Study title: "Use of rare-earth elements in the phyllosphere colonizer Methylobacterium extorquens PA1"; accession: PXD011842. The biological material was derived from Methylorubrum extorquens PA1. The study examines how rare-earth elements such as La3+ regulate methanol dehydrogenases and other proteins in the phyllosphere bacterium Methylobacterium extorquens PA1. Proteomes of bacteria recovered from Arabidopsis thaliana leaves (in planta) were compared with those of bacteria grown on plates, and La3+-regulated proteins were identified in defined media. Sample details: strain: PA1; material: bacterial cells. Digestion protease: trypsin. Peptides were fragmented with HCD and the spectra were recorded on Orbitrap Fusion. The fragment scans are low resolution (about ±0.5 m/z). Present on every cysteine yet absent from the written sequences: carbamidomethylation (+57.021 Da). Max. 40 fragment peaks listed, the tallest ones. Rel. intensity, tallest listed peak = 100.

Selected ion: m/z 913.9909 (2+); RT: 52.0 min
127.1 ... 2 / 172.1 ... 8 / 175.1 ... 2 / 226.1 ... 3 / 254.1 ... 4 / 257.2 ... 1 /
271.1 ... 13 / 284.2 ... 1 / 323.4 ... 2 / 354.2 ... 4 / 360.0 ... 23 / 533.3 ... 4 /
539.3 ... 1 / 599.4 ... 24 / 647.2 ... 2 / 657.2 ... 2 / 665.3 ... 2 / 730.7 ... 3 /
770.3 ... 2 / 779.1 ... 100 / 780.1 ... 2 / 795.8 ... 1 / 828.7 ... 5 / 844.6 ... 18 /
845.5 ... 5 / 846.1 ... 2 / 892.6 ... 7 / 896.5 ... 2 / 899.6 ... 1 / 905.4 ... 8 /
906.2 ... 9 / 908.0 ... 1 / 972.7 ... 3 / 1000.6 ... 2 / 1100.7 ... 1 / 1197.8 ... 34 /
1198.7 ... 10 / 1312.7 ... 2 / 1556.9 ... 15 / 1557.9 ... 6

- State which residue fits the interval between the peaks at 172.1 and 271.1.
  The residue mass of valine (V) is 99.1, which matches the gap of 99.0.

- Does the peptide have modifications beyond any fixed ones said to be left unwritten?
  No.

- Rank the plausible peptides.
  NGVPFDPQKPTITSGIR
How sure: high, 99%

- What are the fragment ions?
  172.1 is b(2); 175.1 is y(1); 254.1 is b(3)-NH3; 271.1 is b(3); 533.3 is y(5); 599.4 is y(11)^2; 730.7 is y(13)^2; 779.1 is y(14)^2; 828.7 is y(15)^2; 844.6 is y(8); 845.5 is y(8) iso1; 972.7 is y(9); 1100.7 is y(10); 1197.8 is y(11); 1198.7 is y(11) iso1; 1312.7 is y(12); 1556.9 is y(14); 1557.9 is y(14) iso1

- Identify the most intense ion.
  For m/z 779.1, the assignment is y(14)^2: the last 14 residues (PFDPQKPTITSGIR), charge 2+.

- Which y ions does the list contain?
  y1, y5, y8, y9, y10, y11, y12, y13, y14 and y15.

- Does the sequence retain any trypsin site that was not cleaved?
  It has none.

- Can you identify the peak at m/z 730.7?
  The peak at m/z 730.7 is the ion y(13)^2, which here means the last 13 residues (FDPQKPTITSGIR), charge 2+.